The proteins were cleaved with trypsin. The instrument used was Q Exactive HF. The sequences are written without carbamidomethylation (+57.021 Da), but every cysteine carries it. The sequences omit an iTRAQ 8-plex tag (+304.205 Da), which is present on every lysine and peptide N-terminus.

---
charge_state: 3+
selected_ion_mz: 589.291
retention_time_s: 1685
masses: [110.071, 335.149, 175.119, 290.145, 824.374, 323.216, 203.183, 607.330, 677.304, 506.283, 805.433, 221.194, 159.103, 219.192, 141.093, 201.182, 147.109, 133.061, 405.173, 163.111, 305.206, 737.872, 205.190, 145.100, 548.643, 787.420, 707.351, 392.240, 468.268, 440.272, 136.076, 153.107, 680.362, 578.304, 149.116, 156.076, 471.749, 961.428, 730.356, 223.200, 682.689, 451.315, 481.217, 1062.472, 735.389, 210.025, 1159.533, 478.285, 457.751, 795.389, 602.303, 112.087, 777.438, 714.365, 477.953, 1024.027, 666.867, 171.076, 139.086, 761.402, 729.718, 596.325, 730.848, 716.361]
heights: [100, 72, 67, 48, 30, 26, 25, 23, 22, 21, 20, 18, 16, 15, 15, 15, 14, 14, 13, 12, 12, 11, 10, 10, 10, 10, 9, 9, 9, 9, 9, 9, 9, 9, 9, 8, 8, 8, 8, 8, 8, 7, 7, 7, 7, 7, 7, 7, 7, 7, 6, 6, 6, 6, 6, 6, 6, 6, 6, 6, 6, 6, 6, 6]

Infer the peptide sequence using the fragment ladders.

The precursor ion at m/z 589.291 carries charge 3+, so its neutral mass is 1764.851 Da.

The y series is read from the C-terminus and starts from water plus a proton (19.018):
y1 175.119: +156.101 = R
y2 335.149: +160.030 = C(+57.02)
y? 677.304: +342.155 = an unassigned stretch
y? 824.374: +147.070 = F
y? 961.428: +137.054 = H
y? 1062.472: +101.044 = T
y? 1159.533: +97.061 = P
Remaining mass between the last y ion and MH+: 606.33 = an unassigned stretch

b series, read from the N-terminus, starting from a proton (1.007):
b1 392.240: +391.233 = S with the terminal +304.21
b2 506.283: +114.043 = N
b3 607.330: +101.047 = T
b5 805.433: +198.103 = a gap that fits P + T (order open)

What the steps support is SNTPTHF(342.155 Da)CR; they leave the rest open.

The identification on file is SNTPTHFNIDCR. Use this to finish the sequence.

Gap 342.155 -> NID (342.154)
The whole peptide comes to 1764.852 Da, against 1764.851 measured.

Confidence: confident, 99%
Matched peaks: 110.071 (imm. H), 335.149 (y2), 175.119 (y1), 824.374 (y6), 607.330 (b3), 677.304 (y5), 506.283 (b2), 805.433 (b5), 787.420 (b5-H2O), 707.351 (b10-H2O++), 392.240 (b1), 471.749 (b6++), 961.428 (y7), 481.217 (y7++), 1062.472 (y8), 1159.533 (y9), 478.285 (a2), 602.303 (b8++), 112.087 (imm. R-NH3), 777.438 (a5), 716.361 (b10++)